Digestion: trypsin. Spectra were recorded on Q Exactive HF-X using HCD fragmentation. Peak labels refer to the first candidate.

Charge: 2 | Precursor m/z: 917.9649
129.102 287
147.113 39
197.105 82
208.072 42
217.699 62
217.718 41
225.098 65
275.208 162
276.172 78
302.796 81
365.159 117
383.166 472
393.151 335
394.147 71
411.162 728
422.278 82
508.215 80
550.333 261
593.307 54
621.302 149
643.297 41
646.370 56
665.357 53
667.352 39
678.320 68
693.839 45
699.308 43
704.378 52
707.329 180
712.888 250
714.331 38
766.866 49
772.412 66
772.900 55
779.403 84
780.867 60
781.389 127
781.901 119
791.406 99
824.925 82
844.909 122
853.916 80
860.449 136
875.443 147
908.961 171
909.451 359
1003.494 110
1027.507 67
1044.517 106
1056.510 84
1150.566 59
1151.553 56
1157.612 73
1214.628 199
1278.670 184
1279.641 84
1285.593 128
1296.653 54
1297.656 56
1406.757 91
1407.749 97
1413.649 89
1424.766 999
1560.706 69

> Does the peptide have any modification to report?
Negative.

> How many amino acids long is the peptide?
It contains 17 residues.

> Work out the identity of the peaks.
147.113 -> y1, 275.208 -> y2, 422.278 -> y3, 550.333 -> y5, 665.357 -> y6, 779.403 -> y7, 1044.517 -> y9, 1157.612 -> y10, 1214.628 -> y11, 1424.766 -> y13, 712.888 -> y13++, 824.925 -> y15++, 860.449 -> y16++, 411.162 -> b4, 508.215 -> b5, 621.302 -> b6, 678.320 -> b7, 791.406 -> b8, 1056.510 -> b10, 1285.593 -> b12, 643.297 -> b12++, 1413.649 -> b14, 707.329 -> b14++, 1560.706 -> b15, 780.867 -> b15++, 844.909 -> b16++, 129.102 -> y1-H2O, 1027.507 -> y9-NH3, 1406.757 -> y13-H2O, 1407.749 -> y13-NH3, 704.378 -> y13-NH3++, 772.412 -> y14-H2O++, 772.900 -> y14-NH3++, 393.151 -> b4-H2O, 383.166 -> a4, 593.307 -> a6, 908.961 -> parent-H2O++, 909.451 -> parent-NH3++, 197.105 -> int SH-CO, 225.098 -> int SH, 276.172 -> int FK, 646.370 -> int PLGLQH

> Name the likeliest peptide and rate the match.
* DASHPLGLQHNDGAFKK, 99%

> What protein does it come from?
Tudor domain-containing protein 3 (Tdrd3, Q91W18), residues 482 to 498.

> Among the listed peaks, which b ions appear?
b4, b5, b6, b7, b8, b10, b12, b14, b15 and b16.

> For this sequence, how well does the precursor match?
Using the theoretical m/z of 917.9634, one obtains an error of +1.7 ppm.